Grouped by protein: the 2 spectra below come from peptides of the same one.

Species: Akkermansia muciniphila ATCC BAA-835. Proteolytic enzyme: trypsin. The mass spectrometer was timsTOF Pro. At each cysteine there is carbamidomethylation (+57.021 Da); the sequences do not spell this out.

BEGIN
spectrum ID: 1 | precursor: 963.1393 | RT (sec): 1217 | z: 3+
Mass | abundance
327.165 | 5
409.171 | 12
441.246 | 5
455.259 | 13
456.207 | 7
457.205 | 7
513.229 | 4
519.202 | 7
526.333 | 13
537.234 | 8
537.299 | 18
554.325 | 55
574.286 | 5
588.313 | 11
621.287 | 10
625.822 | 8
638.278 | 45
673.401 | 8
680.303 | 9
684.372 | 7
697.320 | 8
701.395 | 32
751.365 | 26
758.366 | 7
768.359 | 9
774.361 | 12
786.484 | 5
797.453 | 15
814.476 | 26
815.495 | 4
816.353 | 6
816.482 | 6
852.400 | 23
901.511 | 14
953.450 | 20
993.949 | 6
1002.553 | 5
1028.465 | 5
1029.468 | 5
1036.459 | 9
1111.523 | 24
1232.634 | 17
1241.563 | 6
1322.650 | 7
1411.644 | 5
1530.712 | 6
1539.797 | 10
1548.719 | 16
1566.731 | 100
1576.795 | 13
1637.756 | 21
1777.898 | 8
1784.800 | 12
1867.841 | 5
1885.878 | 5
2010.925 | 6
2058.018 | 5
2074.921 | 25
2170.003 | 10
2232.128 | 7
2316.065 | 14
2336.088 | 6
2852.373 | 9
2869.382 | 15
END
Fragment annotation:
409.171,y3
537.234,y4
638.278,y5
751.365,y6
852.400,y7
953.450,y8
1111.523,y10
1566.731,y15
1637.756,y16
1784.800,y17
993.949,y19^2
455.259,b4
554.325,b5
701.395,b6
814.476,b7
901.511,b8
1002.553,b9
1576.795,b15
1548.719,y15-H2O
1867.841,y18-H2O
1028.465,y20-H2O^2
2170.003,y21-NH3
2316.065,y22-H2O
537.299,b5-NH3
684.372,b6-NH3
797.453,b7-NH3
1232.634,b11-H2O
2232.128,b22-H2O
526.333,a5
673.401,a6
786.484,a7
327.165,internal APGT
441.246,internal LNNV
456.207,internal PGTAE
513.229,internal PGTAEG
Candidates:
1) LLNNVFLSTTM(ox)APGTAEGTTTITQDM(ox)K: confident, 99%

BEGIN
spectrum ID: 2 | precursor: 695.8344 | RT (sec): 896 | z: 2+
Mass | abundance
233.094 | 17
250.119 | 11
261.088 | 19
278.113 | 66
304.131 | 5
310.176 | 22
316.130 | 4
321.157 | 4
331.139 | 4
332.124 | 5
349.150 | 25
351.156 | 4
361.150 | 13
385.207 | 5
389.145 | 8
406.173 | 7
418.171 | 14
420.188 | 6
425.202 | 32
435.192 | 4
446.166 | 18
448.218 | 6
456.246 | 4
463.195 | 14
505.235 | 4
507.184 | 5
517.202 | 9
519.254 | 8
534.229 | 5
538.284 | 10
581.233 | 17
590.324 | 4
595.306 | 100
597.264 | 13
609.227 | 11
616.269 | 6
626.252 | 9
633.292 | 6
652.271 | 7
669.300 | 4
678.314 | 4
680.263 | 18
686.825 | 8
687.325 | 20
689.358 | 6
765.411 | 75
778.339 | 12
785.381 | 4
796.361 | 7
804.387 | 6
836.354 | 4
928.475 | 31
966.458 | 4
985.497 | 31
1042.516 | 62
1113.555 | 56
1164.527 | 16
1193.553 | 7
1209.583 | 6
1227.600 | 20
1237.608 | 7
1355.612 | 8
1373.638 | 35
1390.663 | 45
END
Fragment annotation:
310.176,y2
425.202,y3
538.284,y4
595.306,y5
765.411,y7
928.475,y8
985.497,y9
1042.516,y10
1113.555,y11
1227.600,y12
278.113,b2
349.150,b3
406.173,b4
463.195,b5
626.252,b6
796.361,b8
966.458,b10
1209.583,y12-H2O
261.088,b2-NH3
331.139,b3-H2O
332.124,b3-NH3
389.145,b4-NH3
446.166,b5-NH3
609.227,b6-NH3
680.263,b7-NH3
836.354,b9-NH3
250.119,a2
321.157,a3
686.825,p-H2O^2
687.325,p-NH3^2
1390.663,p
385.207,internal VGID
Candidates:
1) YNAGGYAVGIDYK: confident, 99%

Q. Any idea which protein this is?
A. Outer membrane autotransporter barrel domain protein (Amuc_0687, B2UPY9).

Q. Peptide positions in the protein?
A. LLNNVFLSTTMAPGTAEGTTTITQDMK (631-657), YNAGGYAVGIDYK (796-808).

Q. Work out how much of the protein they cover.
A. 40 of 1044 residues (4%).